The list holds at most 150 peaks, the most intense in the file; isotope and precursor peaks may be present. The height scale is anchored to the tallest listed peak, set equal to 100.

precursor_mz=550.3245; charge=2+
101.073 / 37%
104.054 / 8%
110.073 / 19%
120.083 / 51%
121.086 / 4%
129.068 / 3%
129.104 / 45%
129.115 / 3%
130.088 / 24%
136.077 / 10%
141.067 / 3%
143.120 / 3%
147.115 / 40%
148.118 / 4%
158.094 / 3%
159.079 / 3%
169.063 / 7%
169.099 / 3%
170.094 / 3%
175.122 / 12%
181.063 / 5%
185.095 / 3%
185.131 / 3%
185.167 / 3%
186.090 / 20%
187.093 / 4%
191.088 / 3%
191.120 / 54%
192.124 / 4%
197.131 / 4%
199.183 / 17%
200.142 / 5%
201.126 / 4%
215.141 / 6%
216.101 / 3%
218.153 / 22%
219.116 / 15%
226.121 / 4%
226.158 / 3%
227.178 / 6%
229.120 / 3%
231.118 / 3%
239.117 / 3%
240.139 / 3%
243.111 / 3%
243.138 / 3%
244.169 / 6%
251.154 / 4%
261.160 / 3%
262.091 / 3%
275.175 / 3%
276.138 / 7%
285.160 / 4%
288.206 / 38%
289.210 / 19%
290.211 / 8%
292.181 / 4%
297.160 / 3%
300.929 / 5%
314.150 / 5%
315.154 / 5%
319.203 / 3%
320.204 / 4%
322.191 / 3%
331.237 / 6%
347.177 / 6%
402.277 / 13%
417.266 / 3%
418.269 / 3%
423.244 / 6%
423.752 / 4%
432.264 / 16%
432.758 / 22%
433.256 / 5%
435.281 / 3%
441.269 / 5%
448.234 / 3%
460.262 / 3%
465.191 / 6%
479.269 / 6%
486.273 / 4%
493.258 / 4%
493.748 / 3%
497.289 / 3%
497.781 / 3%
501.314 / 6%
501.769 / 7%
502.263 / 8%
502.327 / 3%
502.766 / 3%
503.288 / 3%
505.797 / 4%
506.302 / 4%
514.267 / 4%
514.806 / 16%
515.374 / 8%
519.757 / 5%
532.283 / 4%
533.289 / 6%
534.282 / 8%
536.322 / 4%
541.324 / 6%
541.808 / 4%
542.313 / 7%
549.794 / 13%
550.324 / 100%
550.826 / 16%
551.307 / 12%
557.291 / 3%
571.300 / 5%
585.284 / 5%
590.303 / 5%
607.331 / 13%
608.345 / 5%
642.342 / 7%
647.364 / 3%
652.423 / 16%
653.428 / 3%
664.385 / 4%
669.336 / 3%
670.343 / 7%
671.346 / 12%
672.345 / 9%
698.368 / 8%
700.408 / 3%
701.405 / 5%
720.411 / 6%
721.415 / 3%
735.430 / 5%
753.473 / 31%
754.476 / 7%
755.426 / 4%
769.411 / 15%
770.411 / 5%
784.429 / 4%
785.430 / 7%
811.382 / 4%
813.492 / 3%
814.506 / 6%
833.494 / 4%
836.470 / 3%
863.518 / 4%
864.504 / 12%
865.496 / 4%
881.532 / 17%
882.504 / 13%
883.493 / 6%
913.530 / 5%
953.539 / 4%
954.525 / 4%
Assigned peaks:
- y1 +K, 147.115
- y2 +A, 218.153
- y3 +L, 331.237
- y4 +A, 402.277
- y6 +HL, 652.423
- y7 +T, 753.473
- y8 +Q, 881.532
- y8²⁺, 441.269
- y9²⁺ +F, 514.806
- b2 +AF, 219.116
- b3 +Q, 347.177
- b5 +TH, 585.284
- b6 +L, 698.368
- b7 +A, 769.411
- b9 +LA, 953.539
- y1-H2O, 129.104
- y1-NH3, 130.088
- y2-H2O, 200.142
- y2-NH3, 201.126
- y8-H2O, 863.518
- y8-NH3, 864.504
- y8-H2O²⁺, 432.264
- y8-NH3²⁺, 432.758
- y9-H2O²⁺, 505.797
- a2, 191.120
- a5, 557.291
- p-H2O²⁺, 541.324
- p-NH3²⁺, 541.808
- p²⁺, 550.324
- int(LA), 185.131
- int(TH), 239.117
- int(HL), 251.154
- int(FQ), 276.138
- int(HLA), 322.191
- int(THLA), 423.244
- Q immonium, 101.073
- H immonium, 110.073
- F immonium, 120.083
- F immonium 13C, 121.086
- y1 13C, 148.118
- a2 13C, 192.124
- y8-NH3²⁺ 13C, 433.256
- y9-H2O²⁺ 13C, 506.302
- p²⁺ 13C, 550.826
- y6 13C, 653.428
- y7 13C, 754.476
- b7 13C, 770.411
What it could be:
1) AFQTHLALAK - high, 99%
Elemental formula: C51H82N14O13 | Calculated mass: 1098.6186 Da | Share of listed intensity explained: 55% | Bond coverage: 9 of 9 | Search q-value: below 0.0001 | Observed mass: 1098.634 Da | Order taken from the database: none

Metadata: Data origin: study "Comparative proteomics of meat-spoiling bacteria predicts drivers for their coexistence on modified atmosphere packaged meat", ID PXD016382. The sample: material: bacterial cells; medium: meat simulation medium; time: exponential growth phase. Proteins were cut into peptides with trypsin. Mass spectrometer Q Exactive HF-X, fragmentation HCD.